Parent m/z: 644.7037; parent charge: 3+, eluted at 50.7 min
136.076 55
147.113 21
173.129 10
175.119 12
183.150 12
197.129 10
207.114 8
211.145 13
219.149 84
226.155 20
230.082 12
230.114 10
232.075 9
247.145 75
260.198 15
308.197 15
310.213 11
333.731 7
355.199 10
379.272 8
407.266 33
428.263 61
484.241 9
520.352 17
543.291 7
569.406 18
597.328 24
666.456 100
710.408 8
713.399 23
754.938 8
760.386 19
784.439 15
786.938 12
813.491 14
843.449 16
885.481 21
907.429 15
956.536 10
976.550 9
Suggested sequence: VFLPKEELYM[Oxidation]PPLVIK, 0.99
Calculated monoisotopic mass: 1931.0842 Da
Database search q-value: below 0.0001
Protein: Myoferlin (Myof, Q69ZN7)
Position in protein: 1348-1363
Organism: Mus musculus
Residues whose order the peaks leave open: V1-F2, P4-L8, P12-V14
Fragment ions: 136.076 imm(Y); 147.113 y1; 183.150 int. LP-CO; 211.145 int. LP; 219.149 a2; 226.155 int. PK; 247.145 b2; 260.198 y2; 308.197 int. PPL; 310.213 int. PLV; 333.731 y6²⁺; 355.199 int. PKE; 407.266 int. PPLV; 484.241 int. PKEE; 520.352 int. PPLVI; 569.406 y5; 597.328 int. PKEEL; 666.456 y6; 754.938 y13-CH4SO²⁺; 760.386 int. PKEELY; 786.938 y13²⁺; 813.491 y7; 956.536 b8; 976.550 y8
Apparently also in the isolation window: AC[Carbamidomethyl]GDSTLTQITAGLDPVGR, charge 3, m/z 644.66; its peaks: 175.119 y1; 232.075 b2; 428.263 y4; 543.291 y5; 713.399 y7; 885.481 y9

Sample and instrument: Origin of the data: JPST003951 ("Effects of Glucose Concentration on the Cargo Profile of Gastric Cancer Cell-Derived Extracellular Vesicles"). In terms of species, the sample is from Mus musculus. Recorded for this sample: strain: GAN-KP gastric cancer cells; material: extracellular vesicles from conditioned medium. The digesting enzyme was trypsin. The data come from Q Exactive.